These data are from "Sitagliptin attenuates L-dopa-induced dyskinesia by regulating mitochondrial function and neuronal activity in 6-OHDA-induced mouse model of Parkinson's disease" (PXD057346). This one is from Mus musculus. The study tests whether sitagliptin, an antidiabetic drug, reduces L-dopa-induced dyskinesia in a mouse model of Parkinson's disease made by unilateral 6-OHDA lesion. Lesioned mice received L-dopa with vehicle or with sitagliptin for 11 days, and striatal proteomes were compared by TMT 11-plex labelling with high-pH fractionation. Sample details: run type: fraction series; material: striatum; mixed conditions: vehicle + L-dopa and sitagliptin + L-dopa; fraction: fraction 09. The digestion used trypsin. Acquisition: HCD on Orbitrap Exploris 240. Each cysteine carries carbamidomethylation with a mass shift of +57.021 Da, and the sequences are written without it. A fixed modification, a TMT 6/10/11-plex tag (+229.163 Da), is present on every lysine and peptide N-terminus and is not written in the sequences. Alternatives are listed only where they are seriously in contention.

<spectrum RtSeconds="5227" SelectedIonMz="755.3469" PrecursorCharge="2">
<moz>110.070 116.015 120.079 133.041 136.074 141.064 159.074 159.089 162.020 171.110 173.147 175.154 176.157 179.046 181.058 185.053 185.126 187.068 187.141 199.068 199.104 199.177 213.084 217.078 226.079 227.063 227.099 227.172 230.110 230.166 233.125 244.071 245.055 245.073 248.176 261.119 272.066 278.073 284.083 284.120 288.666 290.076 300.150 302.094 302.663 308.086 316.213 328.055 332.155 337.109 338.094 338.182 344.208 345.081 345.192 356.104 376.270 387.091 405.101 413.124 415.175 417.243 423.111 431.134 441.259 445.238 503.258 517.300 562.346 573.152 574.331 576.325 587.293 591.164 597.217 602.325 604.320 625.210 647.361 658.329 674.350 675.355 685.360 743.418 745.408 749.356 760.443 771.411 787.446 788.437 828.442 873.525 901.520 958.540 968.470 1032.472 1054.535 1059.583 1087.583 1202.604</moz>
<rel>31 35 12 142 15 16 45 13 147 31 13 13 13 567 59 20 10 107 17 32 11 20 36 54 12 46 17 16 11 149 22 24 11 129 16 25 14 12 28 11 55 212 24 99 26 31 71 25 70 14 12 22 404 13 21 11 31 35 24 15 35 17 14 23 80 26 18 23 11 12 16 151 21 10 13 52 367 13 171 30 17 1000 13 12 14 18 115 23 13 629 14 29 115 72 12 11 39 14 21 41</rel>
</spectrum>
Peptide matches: {"NPYALLGEDEC": 0.99}
Modified residues: only the fixed ones | Precursor error: -15.1 ppm | Matched intensity: 81% | Bonds covered: 10 of 10 | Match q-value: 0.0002 | Source protein: Guanine nucleotide-binding protein-like 1 (Gnl1, P36916) | Location: 597-607 | Observed mass: 1508.679 Da | Order not shown by the fragments: none
Peaks accounted for:
675.36: b4
788.44: b5
179.05: y1
344.21: b1
604.32: b3
290.08: y2-H2O
647.36: a4
576.33: a3
230.17: intact tag
133.04: imm(C(cam))
245.07: internal ED
901.52: b6
760.44: a5
187.07: internal GE
302.09: internal GED
441.26: b2
958.54: b7
316.21: a1
332.16: internal PYA
217.08: internal ED-CO
227.06: internal ED-H2O
159.07: internal GE-CO
1202.60: b9
415.18: internal LGED
171.11: internal LG
308.09: y2
658.33: b4-NH3
873.53: a6
284.08: internal GED-H2O
445.24: internal PYAL
261.12: internal PY
300.15: internal LGE
405.10: y3-H2O
431.13: internal GEDE
771.41: b5-NH3
233.13: internal PY-CO
587.29: b3-NH3
1087.58: b8
199.18: internal LL-CO
227.17: internal LL
136.07: imm(Y)
1059.58: a8
423.11: y3
591.16: y5-H2O
185.13: internal AL